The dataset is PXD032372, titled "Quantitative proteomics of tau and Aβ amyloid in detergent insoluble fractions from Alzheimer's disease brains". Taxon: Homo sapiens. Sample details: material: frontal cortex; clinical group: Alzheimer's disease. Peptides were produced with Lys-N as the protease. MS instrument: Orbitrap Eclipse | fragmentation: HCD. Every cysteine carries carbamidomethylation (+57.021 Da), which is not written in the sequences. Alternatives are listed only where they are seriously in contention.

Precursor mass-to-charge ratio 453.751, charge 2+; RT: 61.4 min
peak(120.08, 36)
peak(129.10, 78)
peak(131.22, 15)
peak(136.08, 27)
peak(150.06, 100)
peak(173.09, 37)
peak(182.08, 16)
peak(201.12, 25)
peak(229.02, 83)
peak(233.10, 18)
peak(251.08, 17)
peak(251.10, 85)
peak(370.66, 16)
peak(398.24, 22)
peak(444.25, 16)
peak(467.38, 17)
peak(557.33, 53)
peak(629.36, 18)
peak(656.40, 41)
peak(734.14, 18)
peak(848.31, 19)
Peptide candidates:
1) KSLDLVTM - 0.99
Mods: none
Molecular formula: C39H71N9O13S
Theoretical neutral mass: 905.4892 Da
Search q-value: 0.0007
Residues whose order the peaks leave open: K1-D4
Assigned peaks: 150.06 -> y1, 251.10 -> y2, 444.25 -> b4, 557.33 -> b5, 656.40 -> b6, 233.10 -> y2-18, 201.12 -> int SL